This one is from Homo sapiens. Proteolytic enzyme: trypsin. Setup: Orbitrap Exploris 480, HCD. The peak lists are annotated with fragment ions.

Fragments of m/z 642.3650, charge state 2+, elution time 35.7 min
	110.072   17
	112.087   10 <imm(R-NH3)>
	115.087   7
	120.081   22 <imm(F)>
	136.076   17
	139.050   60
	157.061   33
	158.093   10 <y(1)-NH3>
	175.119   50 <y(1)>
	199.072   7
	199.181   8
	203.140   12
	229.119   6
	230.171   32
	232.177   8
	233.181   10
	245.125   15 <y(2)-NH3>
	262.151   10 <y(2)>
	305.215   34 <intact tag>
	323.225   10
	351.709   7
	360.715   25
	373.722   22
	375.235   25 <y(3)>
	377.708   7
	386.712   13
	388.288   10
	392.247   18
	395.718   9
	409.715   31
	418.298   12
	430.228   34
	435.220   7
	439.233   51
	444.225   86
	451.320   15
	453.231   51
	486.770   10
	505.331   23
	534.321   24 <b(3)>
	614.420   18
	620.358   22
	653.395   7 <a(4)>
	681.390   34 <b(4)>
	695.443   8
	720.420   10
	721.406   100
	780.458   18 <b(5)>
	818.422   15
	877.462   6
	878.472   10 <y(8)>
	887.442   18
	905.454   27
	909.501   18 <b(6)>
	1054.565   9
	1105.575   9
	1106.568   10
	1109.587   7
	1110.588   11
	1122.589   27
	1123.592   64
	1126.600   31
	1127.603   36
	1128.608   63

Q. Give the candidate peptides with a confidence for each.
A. (+304.21)-TGAFVEISR [firm, 99%]